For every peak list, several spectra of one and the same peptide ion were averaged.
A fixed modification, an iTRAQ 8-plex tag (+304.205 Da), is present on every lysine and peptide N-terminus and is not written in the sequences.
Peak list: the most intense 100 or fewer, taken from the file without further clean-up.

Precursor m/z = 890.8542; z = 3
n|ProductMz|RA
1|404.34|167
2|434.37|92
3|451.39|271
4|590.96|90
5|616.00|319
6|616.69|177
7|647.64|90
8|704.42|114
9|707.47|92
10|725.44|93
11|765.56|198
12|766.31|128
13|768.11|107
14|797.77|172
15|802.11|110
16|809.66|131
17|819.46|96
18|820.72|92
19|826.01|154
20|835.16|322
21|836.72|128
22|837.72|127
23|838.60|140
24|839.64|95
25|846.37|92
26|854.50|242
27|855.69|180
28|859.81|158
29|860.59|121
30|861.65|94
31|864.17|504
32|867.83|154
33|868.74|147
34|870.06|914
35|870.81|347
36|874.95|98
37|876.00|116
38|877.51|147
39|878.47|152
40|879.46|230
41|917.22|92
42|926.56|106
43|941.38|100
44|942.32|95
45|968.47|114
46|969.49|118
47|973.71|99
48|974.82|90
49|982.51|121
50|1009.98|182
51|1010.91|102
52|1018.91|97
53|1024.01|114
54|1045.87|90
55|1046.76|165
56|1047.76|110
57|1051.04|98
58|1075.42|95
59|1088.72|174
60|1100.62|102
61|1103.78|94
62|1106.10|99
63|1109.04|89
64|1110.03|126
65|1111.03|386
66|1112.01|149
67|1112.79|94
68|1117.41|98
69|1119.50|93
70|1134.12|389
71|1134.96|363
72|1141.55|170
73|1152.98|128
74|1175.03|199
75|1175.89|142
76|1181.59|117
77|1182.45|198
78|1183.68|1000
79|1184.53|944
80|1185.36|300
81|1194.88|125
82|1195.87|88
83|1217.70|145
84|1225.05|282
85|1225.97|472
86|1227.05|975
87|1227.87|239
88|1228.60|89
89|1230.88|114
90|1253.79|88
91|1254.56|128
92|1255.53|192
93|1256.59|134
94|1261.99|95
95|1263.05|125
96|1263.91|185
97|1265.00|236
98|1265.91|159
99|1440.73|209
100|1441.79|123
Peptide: VGYTISTDALDALYKK
P(correct): 0.99
Modified residues: only the fixed ones | Calculated mass: 2669.5408 Da | Share of listed intensity explained: 17% | Protein: Dihydrolipoyllysine-residue acetyltransferase component 5 of pyruvate dehydrogenase complex, chloroplastic (EMB3003, Q9C8P0) | Residues the ladder does not order: G2-Y3, S6-D8, A9-D11, A12-L13, Y14-K15
Peak identities: y15++ 1134.12, b15++ 1111.03, y5++ 616.00, y1 451.39, b11 1440.73, y8++ 765.56, b8 1141.55, b1 404.34, y3 1046.76, b5 838.60, b11 isotope 1441.79, y13++ 1024.01, y5 1230.88, y3 isotope 1047.76, y12++ 973.71, b5 isotope 839.64, b4 725.44, y11++ 917.22

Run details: Sample organism: Arabidopsis thaliana. The peptide ions were fragmented by CID. The fragment scans are low resolution (about ±0.5 m/z).